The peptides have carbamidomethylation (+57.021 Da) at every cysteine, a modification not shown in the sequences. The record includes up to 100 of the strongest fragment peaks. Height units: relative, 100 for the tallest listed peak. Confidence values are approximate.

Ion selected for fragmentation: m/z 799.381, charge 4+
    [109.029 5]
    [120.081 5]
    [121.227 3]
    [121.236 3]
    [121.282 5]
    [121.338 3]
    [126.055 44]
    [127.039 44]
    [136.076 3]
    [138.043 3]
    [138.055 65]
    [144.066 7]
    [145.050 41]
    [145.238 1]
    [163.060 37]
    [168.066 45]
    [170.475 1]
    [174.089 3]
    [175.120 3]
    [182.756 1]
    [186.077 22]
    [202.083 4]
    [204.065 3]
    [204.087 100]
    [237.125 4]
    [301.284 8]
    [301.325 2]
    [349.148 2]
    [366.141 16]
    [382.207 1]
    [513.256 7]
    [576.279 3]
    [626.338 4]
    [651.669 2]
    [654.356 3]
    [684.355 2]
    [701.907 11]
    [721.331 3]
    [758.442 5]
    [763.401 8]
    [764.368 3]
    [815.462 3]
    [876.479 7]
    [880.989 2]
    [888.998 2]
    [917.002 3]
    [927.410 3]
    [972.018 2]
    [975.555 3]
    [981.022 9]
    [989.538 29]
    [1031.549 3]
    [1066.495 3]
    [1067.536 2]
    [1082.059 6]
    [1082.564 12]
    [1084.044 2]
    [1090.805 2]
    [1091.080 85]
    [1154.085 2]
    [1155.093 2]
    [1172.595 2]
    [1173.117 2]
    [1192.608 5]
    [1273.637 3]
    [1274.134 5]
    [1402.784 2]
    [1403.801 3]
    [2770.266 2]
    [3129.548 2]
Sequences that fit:
  NSFN(+1216.42)ISNLLVLHLSHNR	good
Modified residues: an N-glycan of composition HexNAc2Hex5 on N4
Chemical formula: C133H216N30O60
Explained intensity: 61%
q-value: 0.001
Protein: Prolargin (PRELP, P51888)
Residues whose order the peaks leave open: N1-S2, S6-L9, S14-N16
Interpreted peaks:
* 175.12 = y1
* 513.26 = y4
* 626.34 = y5
* 763.40 = y6
* 382.21 = y6²⁺
* 876.48 = y7
* 975.56 = y8
* 1402.78 = y12
* 701.91 = y12²⁺
* 758.44 = y13²⁺
* 815.46 = y14²⁺
* 889.00 = y15²⁺
* 202.08 = b2
* 349.15 = b3
* 576.28 = b5
* 174.09 = a2
* 138.06 = HexNAc fragment oxonium
* 144.07 = HexNAc fragment oxonium
* 168.07 = HexNAc-2H2O oxonium
* 186.08 = HexNAc-H2O oxonium
* 204.09 = HexNAc oxonium
* 366.14 = HexHexNAc oxonium
* 989.54 = Y0²⁺
* 1091.08 = Y1²⁺
* 1192.61 = Y2²⁺
* 1273.64 = Y3²⁺
* 120.08 = imm F
* 1274.13 = Y3²⁺ M+1

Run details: The sample originates from Homo sapiens. Protein digestion was performed with trypsin. Spectra were acquired by HCD fragmentation; the instrument was Q Exactive HF-X.